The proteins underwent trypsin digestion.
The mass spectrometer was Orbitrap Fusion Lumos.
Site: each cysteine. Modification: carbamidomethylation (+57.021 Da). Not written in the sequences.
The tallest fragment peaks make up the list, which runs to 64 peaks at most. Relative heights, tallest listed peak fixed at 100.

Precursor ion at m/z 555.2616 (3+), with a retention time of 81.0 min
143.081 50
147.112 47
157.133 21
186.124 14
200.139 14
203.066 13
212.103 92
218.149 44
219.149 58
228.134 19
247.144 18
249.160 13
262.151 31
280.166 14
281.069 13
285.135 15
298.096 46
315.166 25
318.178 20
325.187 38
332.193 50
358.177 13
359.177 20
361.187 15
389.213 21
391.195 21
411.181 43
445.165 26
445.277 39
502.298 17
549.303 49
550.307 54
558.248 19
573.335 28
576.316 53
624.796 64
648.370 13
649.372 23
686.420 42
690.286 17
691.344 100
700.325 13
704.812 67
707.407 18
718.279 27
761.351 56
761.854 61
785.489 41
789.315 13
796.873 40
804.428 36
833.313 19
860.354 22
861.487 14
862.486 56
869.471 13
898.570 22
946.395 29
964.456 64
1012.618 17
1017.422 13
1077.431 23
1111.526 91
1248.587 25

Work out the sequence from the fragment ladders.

Precursor neutral mass is 1662.763 Da (m/z 555.2616, charge state 3+).

Starting from water plus a proton (19.018), the y series reads from the C-terminus:
y1 147.112: +128.094 = K
y2 218.149: +71.037 = A
y3 332.193: +114.044 = N
y4 445.277: +113.084 = L/I
y5 576.316: +131.039 = M
y6 691.344: +115.028 = D
y7 804.428: +113.084 = L/I
y8 964.456: +160.028 = C(+57.02)
y9 1111.526: +147.070 = F
y10 1248.587: +137.061 = H
Last y -> MH+ (whole peptide): 415.18 = unidentified residues

b ladder as read from the N-terminus, with a proton (1.007) as the base:
b2 143.081: +142.074 = perhaps A + A
b? 700.325: +557.244 = unidentified residues
b? 860.354: +160.029 = C(+57.02)

The complement of y 1248.587 lies 273.11 from b 143.081: maybe C(+57.02) + L/I, or S + W; order not shown

Reading, N- to C-terminus: (142.074 Da)(273.11 Da)HFCLDMLNAK (unresolved stretches are given as masses). Read L as L or I.

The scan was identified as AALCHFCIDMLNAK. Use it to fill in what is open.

AA accounts for the 142.074 gap (calc. 142.074).
LC[Carbamidomethyl] accounts for the 273.11 gap (calc. 273.115).
The whole peptide comes to 1662.768 Da, against 1662.763 measured.

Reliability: confident, 99%
Interpreted peaks: y6 at 691.34; y9 at 1111.53; y11 2+ at 704.81; y10 2+ at 624.80; y8 at 964.46; y12 2+ isotope at 761.85; y12 2+ at 761.35; y5 at 576.32; y3 at 332.19; b2 at 143.08; y1 at 147.11; internal CH at 298.10; y2 at 218.15; internal LCH at 411.18; y13 2+ at 796.87; y4 at 445.28; y7 at 804.43; internal CHF at 445.17; y3-NH3 at 315.17; y10 at 1248.59; b7 at 860.35; internal MLN at 359.18; internal LCHF at 558.25; internal LN at 228.13; internal HF at 285.14; y2-H2O at 200.14; b6 at 700.33
Likely co-fragmented peptide: FVNVVPTFGK [z=2] - b2 at 247.14; b3 at 361.19; y5 at 549.30; y6 at 648.37; y8 at 861.49